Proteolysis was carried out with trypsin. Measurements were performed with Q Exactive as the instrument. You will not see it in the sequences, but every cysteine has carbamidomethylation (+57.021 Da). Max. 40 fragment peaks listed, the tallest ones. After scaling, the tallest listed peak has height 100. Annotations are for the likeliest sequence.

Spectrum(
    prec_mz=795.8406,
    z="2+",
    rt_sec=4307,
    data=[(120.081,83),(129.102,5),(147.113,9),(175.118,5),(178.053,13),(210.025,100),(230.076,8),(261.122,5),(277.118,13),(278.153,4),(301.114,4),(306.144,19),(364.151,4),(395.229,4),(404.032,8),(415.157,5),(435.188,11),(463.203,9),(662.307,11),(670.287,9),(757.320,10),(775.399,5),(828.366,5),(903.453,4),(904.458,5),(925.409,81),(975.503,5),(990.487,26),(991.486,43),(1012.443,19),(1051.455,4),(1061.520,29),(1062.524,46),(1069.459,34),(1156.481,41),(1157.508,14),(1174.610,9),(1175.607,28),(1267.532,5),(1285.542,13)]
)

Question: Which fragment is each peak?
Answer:
147.113	y1
395.229	y3
670.287	y5
757.320	y6
828.366	y7
925.409	y8
463.203	y8^2+
1012.443	y9
1069.459	y10
1156.481	y11
1285.542	y12
306.144	b3
435.188	b4
129.102	y1-H2O
1051.455	y10-H2O
1267.532	y12-H2O
278.153	a3
277.118	int. FE
364.151	int. FES
120.081	imm. F

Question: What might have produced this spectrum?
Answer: TGFESGSPASCDTFK (99%)
Likely interfering peptide: GGDGQLASQITEEGAR (2+, m/z 794.88): y1 175.118, b3 230.076, b5 415.157, y6 662.307, y7 775.399, y8 903.453, y9 990.487, y10 1061.520, y11 1174.610